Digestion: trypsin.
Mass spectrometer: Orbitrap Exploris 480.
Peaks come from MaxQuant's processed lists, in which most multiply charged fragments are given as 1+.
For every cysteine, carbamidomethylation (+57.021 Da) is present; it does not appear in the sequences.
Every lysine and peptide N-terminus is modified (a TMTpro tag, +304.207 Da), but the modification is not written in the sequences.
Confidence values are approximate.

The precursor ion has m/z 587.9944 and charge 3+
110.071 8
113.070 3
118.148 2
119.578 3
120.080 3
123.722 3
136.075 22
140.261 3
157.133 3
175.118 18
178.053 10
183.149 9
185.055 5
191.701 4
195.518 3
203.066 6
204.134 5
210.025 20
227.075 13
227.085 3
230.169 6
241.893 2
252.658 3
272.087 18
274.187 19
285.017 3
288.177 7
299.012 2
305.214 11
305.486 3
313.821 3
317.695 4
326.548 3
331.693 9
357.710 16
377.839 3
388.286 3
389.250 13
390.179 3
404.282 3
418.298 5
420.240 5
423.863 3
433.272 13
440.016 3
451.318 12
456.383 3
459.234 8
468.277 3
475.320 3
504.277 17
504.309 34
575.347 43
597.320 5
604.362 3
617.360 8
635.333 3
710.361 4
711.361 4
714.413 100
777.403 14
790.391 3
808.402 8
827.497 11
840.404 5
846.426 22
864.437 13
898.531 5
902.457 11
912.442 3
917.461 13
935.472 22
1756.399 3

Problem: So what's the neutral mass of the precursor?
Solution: 1760.961 Da, which is the difference m/z − 1.00728 multiplied by 3.

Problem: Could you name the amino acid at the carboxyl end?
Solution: Arginine [R].

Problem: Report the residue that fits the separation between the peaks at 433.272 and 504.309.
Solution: Gap: 71.037 | Match: alanine (A) | Residue mass: 71.037

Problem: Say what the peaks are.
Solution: 175.12 (y1 +R), 389.25 (y3 +TI), 504.28 (y4 +D), 617.36 (y5 +I), 714.41 (y6 +P), 357.71 (y6++), 827.50 (y7 +L), 898.53 (y8 +A), 433.27 (b1 +Q), 504.31 (b2 +A), 575.35 (b3 +A), 777.40 (b5 +SD), 864.44 (b6 +S), 935.47 (b7 +A), 846.43 (b6-H2O), 917.46 (b7-H2O), 185.06 (internal SD-H2O), 203.07 (internal SD), 305.21 (tag ion)

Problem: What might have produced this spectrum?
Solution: QAASDSALPIDTIR
Confidence: 99%

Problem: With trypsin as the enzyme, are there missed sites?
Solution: It has none.